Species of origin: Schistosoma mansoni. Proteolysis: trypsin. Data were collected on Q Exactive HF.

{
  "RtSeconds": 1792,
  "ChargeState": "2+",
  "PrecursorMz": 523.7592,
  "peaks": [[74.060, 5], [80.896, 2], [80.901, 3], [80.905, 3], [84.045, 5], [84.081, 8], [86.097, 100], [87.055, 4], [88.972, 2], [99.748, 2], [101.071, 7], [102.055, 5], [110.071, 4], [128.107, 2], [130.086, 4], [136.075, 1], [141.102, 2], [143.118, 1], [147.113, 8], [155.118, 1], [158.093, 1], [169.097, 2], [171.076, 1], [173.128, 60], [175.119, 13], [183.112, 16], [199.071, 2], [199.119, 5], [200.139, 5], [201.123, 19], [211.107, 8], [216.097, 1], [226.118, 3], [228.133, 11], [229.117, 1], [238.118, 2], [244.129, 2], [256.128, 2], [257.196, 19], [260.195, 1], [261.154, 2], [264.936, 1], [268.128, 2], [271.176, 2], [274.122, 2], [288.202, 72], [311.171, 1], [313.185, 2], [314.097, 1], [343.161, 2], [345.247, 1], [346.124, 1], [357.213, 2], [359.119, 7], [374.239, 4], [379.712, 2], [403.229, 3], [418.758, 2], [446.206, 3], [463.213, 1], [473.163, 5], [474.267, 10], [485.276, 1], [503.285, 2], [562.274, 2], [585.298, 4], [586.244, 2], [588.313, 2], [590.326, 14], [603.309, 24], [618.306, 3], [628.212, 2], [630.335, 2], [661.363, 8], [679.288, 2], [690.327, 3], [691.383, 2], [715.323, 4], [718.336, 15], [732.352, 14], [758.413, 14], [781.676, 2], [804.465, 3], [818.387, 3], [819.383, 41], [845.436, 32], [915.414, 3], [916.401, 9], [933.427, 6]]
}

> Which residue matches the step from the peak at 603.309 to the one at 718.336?
Delta = 115.027; match: aspartate (D) (residue mass 115.027).

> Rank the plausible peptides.
1. LNTDEADIR - 99%

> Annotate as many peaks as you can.
74.060 -> imm. T, 84.045 -> imm. E-H2O, 86.097 -> imm. L/I, 87.055 -> imm. N, 102.055 -> imm. E, 158.093 -> y1-NH3, 175.119 -> y1, 200.139 -> a2, 201.123 -> int. DI-CO, 211.107 -> b2-NH3, 216.097 -> int. NT, 228.133 -> b2, 229.117 -> int. DI, 271.176 -> y2-NH3, 288.202 -> y2, 311.171 -> b3-H2O, 346.124 -> int. TDE, 403.229 -> y3, 474.267 -> y4, 585.298 -> y5-H2O, 603.309 -> y5, 718.336 -> y6, 819.383 -> y7, 915.414 -> y8-H2O, 916.401 -> y8-NH3, 933.427 -> y8

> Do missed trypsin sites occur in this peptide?
Zero.

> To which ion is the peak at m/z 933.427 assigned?
The peak at m/z 933.427 is the ion y8, which here means the last 8 residues (NTDEADIR), charge 1+.

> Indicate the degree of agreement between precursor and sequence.
With a calculated m/z of 523.7593, the error comes to -0.1 ppm.

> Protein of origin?
Leucine aminopeptidase 1 (D6BNU4), residues 79 to 87; number of other genes with the same peptide: 2.